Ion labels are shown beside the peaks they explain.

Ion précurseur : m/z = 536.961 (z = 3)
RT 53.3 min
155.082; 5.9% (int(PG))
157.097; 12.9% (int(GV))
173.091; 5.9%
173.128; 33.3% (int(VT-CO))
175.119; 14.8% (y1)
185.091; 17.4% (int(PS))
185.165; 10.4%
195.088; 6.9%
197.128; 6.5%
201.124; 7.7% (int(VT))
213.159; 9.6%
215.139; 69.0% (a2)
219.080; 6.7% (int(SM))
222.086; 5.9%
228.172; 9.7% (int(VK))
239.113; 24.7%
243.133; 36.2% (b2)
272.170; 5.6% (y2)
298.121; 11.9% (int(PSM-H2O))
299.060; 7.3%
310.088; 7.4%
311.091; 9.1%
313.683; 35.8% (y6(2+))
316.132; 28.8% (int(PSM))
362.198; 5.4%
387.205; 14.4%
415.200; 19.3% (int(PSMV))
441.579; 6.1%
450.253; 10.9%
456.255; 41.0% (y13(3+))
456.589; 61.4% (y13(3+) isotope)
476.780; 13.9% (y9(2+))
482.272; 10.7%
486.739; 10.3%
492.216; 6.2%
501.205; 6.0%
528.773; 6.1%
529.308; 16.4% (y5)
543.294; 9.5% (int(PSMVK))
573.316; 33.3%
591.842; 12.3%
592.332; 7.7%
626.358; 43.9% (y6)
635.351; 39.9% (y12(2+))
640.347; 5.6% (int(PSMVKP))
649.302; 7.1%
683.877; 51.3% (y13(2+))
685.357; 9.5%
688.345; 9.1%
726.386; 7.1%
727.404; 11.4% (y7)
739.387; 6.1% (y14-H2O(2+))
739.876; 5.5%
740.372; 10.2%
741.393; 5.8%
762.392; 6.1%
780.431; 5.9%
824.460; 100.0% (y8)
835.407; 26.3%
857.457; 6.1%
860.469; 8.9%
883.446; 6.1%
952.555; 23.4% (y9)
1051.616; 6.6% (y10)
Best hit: LEPSMVKPTPGVTPR
Confidence: 99%
PTMs: none
Monoisotopic mass: 1607.8705 Da
Bonds covered: 10 of 14
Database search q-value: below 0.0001
Protein match: Borealin (Cdca8, A0A8C2LQF1)
Protein's organism: Cricetulus griseus
Neutral mass: 1607.861 Da

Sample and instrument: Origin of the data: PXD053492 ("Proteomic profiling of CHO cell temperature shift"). The origin of the sample is Cricetulus griseus. Recorded for this sample: strain: CHO-K1 (monoclonal antibody producing); material: cells; medium: SFM-II; treatment: temperature shift to 31 °C. The protease here was trypsin. Mass spectrometer: Orbitrap Eclipse. Fragmentation method: HCD.